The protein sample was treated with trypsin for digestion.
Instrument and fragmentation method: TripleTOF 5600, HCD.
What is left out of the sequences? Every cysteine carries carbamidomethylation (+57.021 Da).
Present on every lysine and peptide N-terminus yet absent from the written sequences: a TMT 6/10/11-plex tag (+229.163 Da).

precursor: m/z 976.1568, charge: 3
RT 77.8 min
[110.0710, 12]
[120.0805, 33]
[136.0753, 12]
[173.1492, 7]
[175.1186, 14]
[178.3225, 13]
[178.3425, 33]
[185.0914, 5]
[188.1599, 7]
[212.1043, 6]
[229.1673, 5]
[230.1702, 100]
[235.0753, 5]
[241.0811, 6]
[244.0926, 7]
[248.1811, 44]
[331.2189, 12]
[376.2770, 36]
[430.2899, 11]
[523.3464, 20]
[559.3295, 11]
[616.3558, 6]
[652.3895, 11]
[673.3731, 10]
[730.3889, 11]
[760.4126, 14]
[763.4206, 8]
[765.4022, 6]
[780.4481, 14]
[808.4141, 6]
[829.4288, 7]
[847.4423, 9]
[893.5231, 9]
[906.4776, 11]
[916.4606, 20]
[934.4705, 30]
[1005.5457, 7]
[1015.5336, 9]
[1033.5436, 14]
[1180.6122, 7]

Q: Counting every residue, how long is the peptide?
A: 22 residues.

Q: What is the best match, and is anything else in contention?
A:
1. TVEGGSSSVFSM[Oxidation]FDQTQIQEFK - 0.99

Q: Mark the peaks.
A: 376.2770 is y1, 523.3464 is y2, 652.3895 is y3, 780.4481 is y4, 893.5231 is y5, 331.2189 is b1, 430.2899 is b2, 559.3295 is b3, 616.3558 is b4, 673.3731 is b5, 760.4126 is b6, 847.4423 is b7, 934.4705 is b8, 1033.5436 is b9, 1180.6122 is b10, 763.4206 is y4-NH3, 829.4288 is b7-H2O, 916.4606 is b8-H2O, 1015.5336 is b9-H2O, 906.4776 is a8, 1005.5457 is a9, 235.0753 is int(SM[Oxidation]), 244.0926 is int(DQ), 120.0805 is imm. F, 230.1702 is intact tag